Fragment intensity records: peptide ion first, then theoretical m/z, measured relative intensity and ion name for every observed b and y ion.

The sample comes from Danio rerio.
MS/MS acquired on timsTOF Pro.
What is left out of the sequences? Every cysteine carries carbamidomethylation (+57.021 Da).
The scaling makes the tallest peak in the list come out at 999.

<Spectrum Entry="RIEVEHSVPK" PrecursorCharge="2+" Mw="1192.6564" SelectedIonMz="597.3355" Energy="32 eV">
<Mz>244.166 343.234 399.235 430.266 498.303 567.325 627.346 696.367 764.405 795.436 851.437 924.479 950.505 1037.563</Mz>
<ab>824 619 634 602 396 159 999 650 619 143 904 365 888 698</ab>
<assignment>"y2" "y3" "b3" "y4" "b4" "y5" "b5" "y6" "b6" "y7" "b7" "y8" "b8" "y9"</assignment>
</Spectrum>

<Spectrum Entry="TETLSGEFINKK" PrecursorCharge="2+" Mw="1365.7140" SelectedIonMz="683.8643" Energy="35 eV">
<Mz>231.098 275.208 332.145 389.251 445.229 502.335 532.261 649.403 718.325 778.446 835.467 865.394 922.499 1035.583 1136.631 1220.616</Mz>
<ab>644 500 999 507 456 65 195 456 166 224 413 87 753 246 65 246</ab>
<assignment>"b2" "y2" "b3" "y3" "b4" "y4" "b5" "y5" "b7" "y6" "y7" "b8" "y8" "y9" "y10" "b11"</assignment>
</Spectrum>

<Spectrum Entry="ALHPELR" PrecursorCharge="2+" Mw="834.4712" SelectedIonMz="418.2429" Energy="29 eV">
<Mz>288.203 322.187 417.246 419.240 514.298 548.283 651.357 661.367 764.441</Mz>
<ab>172 75 48 7 999 10 20 15 10</ab>
<assignment>"y2" "b3" "y3" "b4" "y4" "b5" "y5" "b6" "y6"</assignment>
</Spectrum>

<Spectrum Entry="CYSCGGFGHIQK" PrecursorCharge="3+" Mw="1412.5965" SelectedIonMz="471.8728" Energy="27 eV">
<Mz>275.171 324.101 365.206 388.255 393.716 411.133 422.227 502.243 513.681 525.314 545.759 570.224 571.164 582.336 627.290 628.185 685.207 729.404 786.426 843.447 1003.478 1026.356 1090.510</Mz>
<ab>355 429 479 553 503 429 503 570 570 694 371 330 248 479 314 297 388 74 396 999 264 223 116</ab>
<assignment>"y2" "b2" "y6++" "y3" "y7++" "b3" "y8++" "y9++" "b9++" "y4" "y10++" "b10++" "b4" "y5" "y11++" "b5" "b6" "y6" "y7" "y8" "y9" "b9" "y10"</assignment>
</Spectrum>

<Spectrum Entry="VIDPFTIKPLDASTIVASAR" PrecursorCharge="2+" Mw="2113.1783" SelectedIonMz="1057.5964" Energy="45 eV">
<Mz>333.188 404.225 425.239 503.294 572.308 673.356 717.425 786.440 804.457 875.495 914.535 990.521 1011.587 1200.658 1239.698 1328.753</Mz>
<ab>244 222 244 389 433 599 100 777 122 389 999 100 100 222 266 122</ab>
<assignment>"y3" "y4" "b4" "y5" "b5" "b6" "y7" "b7" "y8" "y9" "b8" "y10" "b9" "y12" "b11" "y13"</assignment>
</Spectrum>